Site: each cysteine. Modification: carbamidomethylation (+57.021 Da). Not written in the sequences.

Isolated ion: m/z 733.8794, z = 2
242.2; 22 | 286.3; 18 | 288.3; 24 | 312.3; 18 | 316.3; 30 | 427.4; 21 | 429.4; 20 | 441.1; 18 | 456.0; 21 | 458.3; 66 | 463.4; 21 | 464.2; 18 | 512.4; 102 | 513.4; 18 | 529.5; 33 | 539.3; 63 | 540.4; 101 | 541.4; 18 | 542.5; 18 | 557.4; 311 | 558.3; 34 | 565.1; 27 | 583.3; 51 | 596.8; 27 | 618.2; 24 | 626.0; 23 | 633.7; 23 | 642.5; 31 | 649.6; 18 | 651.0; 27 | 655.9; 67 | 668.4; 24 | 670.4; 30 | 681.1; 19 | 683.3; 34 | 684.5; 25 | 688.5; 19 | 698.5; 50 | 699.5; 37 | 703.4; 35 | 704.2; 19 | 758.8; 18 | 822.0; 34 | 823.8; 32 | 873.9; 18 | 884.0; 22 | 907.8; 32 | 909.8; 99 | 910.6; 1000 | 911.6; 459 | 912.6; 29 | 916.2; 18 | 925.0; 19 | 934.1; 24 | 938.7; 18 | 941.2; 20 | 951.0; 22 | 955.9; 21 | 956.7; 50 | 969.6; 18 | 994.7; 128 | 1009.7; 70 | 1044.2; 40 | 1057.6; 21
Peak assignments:
m/z 286.3: y2+ +TR(+10.01)
m/z 512.4: y4+ +PE
m/z 583.3: y5+ +A
m/z 910.6: y8+ +PET
m/z 1009.7: y9+ +V
m/z 626.0: y11++ +LQ
m/z 458.3: b4+
m/z 557.4: b5+ +V
m/z 539.3: b5-H2O+
m/z 540.4: b5-NH3+
m/z 529.5: a5+
m/z 513.4: y4+ iso1
m/z 541.4: b5-NH3+ iso1
m/z 558.3: b5+ iso1
m/z 911.6: y8+ iso1
ID: TDLQVPETAPETR(+10.01) (prob. 0.99)
Modified residues: a heavy SILAC label on R13 | Precursor mass error: +10.5 ppm | Explained intensity: 62% | Bond coverage: 6 of 12 | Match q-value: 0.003 | Protein: Telomere-associated protein RIF1 (Rif1, Q6PR54)

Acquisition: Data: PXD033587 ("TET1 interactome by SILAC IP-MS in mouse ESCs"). The origin of the sample is Mus musculus. Sample details: material: embryonic stem cells; silac mix: empty vector IP (light) vs Tet1 FLAG IP (heavy). Proteins were subjected to digestion with trypsin. Instrument: LTQ Orbitrap Velos (fragmentation by CID). The fragment scans are low resolution (about ±0.5 m/z).